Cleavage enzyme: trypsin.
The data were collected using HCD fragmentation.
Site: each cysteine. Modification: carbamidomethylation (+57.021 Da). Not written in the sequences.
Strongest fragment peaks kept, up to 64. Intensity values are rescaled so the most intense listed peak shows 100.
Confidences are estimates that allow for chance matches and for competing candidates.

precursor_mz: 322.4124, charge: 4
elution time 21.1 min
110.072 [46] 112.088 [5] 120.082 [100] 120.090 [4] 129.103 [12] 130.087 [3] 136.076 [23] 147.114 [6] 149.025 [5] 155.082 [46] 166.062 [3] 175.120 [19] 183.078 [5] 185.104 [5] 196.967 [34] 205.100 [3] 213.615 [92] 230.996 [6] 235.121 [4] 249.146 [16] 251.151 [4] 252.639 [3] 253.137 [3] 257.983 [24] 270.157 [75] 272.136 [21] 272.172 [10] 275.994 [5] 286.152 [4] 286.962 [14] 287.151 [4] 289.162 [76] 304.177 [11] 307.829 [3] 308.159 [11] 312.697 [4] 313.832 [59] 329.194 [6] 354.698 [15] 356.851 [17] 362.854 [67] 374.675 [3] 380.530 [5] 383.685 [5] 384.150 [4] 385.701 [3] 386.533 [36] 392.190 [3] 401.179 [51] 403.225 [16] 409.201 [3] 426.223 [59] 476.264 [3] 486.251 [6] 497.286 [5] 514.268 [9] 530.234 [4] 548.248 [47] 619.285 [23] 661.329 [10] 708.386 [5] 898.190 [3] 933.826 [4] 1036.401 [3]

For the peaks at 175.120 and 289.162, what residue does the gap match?
The distance between the peaks is 114.042, which fits the residue mass of asparagine (N), 114.043.

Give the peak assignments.
110.07 is imm(H), 112.09 is imm(R-NH3), 120.08 is imm(F), 175.12 is y1, 183.08 is b2-H2O, 205.10 is y3-NH3++, 213.62 is y3++, 251.15 is int LH, 270.16 is y4++, 272.14 is y2-NH3, 286.15 is int RE, 289.16 is y2, 304.18 is int FR, 313.83 is y7+++, 362.85 is y8+++, 386.53 is y9+++, 392.19 is y6++, 401.18 is int RED, 426.22 is y3, 486.25 is b4-H2O, 514.27 is int REDL, 548.25 is b9-NH3++

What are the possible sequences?
EAFREDLHNR - near certain

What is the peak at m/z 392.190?
Ion y6++ is the peak at m/z 392.190: the last 6 residues (EDLHNR), charge 2+.

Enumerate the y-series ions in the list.
y1, y2, y3, y4, y6, y7, y8 and y9.